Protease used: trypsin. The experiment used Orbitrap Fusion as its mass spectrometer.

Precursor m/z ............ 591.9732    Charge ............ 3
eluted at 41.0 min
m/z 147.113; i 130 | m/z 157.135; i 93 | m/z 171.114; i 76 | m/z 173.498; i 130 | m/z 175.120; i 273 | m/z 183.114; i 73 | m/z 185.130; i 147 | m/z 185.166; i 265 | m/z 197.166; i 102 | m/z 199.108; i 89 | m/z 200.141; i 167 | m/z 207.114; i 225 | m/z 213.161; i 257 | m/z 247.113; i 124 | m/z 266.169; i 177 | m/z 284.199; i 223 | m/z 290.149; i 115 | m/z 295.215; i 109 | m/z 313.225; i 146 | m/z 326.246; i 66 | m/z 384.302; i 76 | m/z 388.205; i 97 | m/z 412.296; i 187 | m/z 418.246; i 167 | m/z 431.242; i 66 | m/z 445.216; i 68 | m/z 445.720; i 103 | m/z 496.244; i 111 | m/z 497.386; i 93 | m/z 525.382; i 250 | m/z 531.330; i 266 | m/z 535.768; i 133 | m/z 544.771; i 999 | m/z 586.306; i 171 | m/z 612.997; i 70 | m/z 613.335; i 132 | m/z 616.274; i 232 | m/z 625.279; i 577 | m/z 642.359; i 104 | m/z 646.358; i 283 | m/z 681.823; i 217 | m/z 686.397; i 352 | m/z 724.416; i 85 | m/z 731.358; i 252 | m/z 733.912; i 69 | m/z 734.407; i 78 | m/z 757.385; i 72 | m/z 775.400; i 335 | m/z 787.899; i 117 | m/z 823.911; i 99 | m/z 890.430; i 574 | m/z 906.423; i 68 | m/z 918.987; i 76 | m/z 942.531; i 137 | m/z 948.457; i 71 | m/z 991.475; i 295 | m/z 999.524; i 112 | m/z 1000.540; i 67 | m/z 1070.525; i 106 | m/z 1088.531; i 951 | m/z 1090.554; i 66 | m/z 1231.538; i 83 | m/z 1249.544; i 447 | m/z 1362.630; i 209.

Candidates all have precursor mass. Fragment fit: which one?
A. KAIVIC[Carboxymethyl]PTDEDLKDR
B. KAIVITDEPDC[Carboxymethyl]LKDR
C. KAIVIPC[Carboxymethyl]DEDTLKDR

Option: A; peptide: KAIVIC[Carboxymethyl]PTDEDLKDR. The number of matched b and y ions is 26 for A, 15 for B and 17 for C.

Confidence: 99%
Annotated peaks:
mz,ion
175.120,y1 +R
290.149,y2 +D
418.246,y3 +K
531.330,y4 +L
266.169,y4^2
646.358,y5 +D
775.400,y6 +E
388.205,y6^2
890.430,y7 +D
445.720,y7^2
991.475,y8 +T
496.244,y8^2
1088.531,y9 +P
544.771,y9^2
1249.544,y10 +C[Carboxymethyl]
625.279,y10^2
1362.630,y11 +I
681.823,y11^2
731.358,y12^2 +V
787.899,y13^2 +I
200.141,b2 +KA
313.225,b3 +I
412.296,b4 +V
525.382,b5 +I
686.397,b6 +C[Carboxymethyl]
999.524,b9 +PTD
757.385,y6-18
1070.525,y9-18
535.768,y9-18^2
1231.538,y10-18
616.274,y10-18^2
183.114,b2-17
295.215,b3-18
384.302,a4
497.386,a5
586.306,parent-17^3
157.135,internal AI-28
171.114,internal PT-28
185.130,internal AI
185.166,internal IV-28
199.108,internal PT
213.161,internal IV
284.199,internal AIV
326.246,internal IVI